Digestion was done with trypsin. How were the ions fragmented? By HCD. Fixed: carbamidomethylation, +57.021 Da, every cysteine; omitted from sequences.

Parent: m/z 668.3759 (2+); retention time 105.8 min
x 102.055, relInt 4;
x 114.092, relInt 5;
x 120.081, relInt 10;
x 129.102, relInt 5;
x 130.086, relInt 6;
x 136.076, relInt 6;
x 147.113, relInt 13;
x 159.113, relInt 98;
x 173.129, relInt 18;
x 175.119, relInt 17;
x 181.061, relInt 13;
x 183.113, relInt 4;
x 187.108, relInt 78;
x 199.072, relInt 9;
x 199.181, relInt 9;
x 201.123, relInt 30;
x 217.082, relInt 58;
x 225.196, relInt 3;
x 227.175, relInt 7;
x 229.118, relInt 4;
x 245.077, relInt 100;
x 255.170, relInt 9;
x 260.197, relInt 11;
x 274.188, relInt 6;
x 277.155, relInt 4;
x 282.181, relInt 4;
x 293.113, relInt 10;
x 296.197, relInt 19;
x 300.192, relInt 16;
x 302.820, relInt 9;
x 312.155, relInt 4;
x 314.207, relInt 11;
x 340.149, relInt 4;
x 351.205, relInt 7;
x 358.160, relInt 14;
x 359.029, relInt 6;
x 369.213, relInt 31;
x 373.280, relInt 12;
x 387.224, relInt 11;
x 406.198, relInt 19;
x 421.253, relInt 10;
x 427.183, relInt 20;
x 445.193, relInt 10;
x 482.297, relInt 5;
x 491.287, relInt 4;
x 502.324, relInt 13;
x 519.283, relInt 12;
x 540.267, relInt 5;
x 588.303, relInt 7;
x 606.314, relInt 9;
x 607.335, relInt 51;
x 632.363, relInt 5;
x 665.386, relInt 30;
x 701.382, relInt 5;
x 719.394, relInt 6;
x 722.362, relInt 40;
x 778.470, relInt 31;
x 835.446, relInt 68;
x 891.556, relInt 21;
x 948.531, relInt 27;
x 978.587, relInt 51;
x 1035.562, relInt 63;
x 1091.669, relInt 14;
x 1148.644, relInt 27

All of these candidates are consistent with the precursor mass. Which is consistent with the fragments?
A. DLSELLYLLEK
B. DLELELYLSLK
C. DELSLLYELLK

C, which is DELSLLYELLK.

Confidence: 0.99
Labelled peaks: b2 = 245.077; a2 = 217.082; y8 = 978.587; y6 = 778.470; y5 = 665.386; y7 = 891.556; b4-H2O = 427.183; internal LYE = 406.198; internal LSL-H2O = 296.197; y9 = 1091.669; b3 = 358.160; y1 = 147.113; y4 = 502.324; internal LLYE = 519.283; y3 = 373.280; internal LSL = 314.207; y2 = 260.197; b4 = 445.193; immonium Y = 136.076; y1-NH3 = 130.086; y1-H2O = 129.102; b5-H2O = 540.267; immonium E = 102.055; b3-H2O = 340.149